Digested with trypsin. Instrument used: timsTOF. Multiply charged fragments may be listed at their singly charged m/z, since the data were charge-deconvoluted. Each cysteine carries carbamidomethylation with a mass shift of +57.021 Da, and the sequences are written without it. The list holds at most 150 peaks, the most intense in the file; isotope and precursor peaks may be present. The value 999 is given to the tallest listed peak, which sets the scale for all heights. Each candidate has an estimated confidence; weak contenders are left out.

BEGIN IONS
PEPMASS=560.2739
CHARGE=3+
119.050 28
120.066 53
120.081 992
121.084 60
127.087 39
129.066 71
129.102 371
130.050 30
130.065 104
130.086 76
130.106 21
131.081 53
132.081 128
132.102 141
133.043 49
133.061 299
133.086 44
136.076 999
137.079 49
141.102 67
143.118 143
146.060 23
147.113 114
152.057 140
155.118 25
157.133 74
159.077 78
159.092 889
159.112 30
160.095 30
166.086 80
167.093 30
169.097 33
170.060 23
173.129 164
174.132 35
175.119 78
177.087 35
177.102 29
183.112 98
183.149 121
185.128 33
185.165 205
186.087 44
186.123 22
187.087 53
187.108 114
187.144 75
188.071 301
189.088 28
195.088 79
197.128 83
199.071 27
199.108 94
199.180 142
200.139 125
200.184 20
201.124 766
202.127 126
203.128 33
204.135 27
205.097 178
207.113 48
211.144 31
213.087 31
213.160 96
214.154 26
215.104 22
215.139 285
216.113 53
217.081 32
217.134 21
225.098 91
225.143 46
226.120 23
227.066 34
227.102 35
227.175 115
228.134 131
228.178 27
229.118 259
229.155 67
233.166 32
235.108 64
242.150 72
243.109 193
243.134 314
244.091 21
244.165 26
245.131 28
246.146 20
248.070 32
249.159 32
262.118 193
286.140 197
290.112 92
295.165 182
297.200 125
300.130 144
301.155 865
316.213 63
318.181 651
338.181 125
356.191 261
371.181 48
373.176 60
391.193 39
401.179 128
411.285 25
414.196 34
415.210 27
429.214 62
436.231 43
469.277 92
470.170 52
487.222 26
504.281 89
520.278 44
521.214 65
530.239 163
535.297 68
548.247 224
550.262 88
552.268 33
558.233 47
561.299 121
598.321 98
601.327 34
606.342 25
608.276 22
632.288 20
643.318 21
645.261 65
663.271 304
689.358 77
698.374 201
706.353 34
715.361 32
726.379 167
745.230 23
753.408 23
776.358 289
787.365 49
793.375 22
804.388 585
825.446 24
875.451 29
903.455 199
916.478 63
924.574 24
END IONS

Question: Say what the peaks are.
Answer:
243.109 y2 +HS
300.130 y3 +G
401.179 y4 +T
548.247 y5 +F
663.271 y6 +D
776.358 y7 +I
391.193 b3 +KFD
504.281 b4 +L
689.358 b6 +GQ
804.388 b7 +D
903.455 b8 +V
225.098 y2-H2O
530.239 y5-H2O
645.261 y6-H2O
429.214 y8-H2O^2
787.365 b7-NH3
286.140 internal-DLG
414.196 internal-DLGQ
120.081 imm F
121.084 imm F+i

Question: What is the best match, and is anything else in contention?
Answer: {"KFDLGQDVIDFTGHS": "99%"}

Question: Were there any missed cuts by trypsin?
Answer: Missed sites: 1, after K1.